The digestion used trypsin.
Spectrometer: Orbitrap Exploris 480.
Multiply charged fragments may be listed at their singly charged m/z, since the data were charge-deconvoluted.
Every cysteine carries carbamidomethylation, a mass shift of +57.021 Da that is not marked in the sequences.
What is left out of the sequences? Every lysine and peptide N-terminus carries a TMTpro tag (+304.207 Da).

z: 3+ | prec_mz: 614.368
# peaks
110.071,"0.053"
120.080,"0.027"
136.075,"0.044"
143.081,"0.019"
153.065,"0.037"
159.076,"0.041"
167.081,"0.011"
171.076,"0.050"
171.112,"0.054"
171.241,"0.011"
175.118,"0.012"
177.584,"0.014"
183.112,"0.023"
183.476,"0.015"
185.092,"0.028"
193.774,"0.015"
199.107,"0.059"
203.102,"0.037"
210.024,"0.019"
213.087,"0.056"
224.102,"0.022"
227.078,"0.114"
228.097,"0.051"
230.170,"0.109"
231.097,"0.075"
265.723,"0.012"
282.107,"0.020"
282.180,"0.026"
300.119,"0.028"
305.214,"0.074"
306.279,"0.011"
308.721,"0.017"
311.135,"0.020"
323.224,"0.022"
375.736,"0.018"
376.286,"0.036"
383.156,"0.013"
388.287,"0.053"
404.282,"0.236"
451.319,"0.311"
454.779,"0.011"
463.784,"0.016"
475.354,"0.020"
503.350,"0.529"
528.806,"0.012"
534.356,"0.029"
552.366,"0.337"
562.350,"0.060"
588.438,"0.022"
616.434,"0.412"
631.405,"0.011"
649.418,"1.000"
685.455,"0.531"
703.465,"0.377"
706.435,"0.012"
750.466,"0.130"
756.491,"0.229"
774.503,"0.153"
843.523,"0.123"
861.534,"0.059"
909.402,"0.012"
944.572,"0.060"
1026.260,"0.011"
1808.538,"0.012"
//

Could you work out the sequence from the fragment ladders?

With m/z 614.368 and charge 3+, the precursor has a neutral mass of 1840.082 Da.

y series, C-terminal end first, starting from the mass of water plus a proton (19.018):
y1 451.319: +432.301 = K(+304.21)
y2 552.366: +101.047 = T
y3 649.418: +97.052 = P
y4 750.466: +101.048 = T
Final y -> MH+: 1090.62 = a gap, not read here

b-ion ladder, read starting at the N-terminus, from a single proton (1.007):
b1 404.282: +403.275 = V with the terminal +304.21
b2 503.350: +99.068 = V
b3 616.434: +113.084 = L/I
b4 703.465: +87.031 = S
b5 774.503: +71.038 = A
b6 861.534: +87.031 = S

Joining the ladders at b 861.534 and y 750.466: 230.10 = possibly E + T, or M + V

Combined: VVLSAS<gap 230.10>TPTK. These steps give only the mass of each gap. L stands for leucine or isoleucine, which have the same mass.

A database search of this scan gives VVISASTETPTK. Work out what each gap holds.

TE accounts for the 230.10 gap (calc. 230.090).
The peptide's calculated mass is 1840.080 Da.

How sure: high, 99%
Matched peaks:
451.319	y1
552.366	y2
649.418	y3
750.466	y4
375.736	y4²⁺
404.282	b1
503.350	b2
616.434	b3
703.465	b4
774.503	b5
861.534	b6
534.356	y2-H2O
631.405	y3-H2O
685.455	b4-H2O
756.491	b5-H2O
843.523	b6-H2O
944.572	b7-H2O
376.286	a1
475.354	a2
588.438	a3
159.076	int(SA)
171.112	int(TP-CO)
199.107	int(TP)
203.102	int(TE-CO)
213.087	int(TE-H2O)
231.097	int(TE)
305.214	tag ion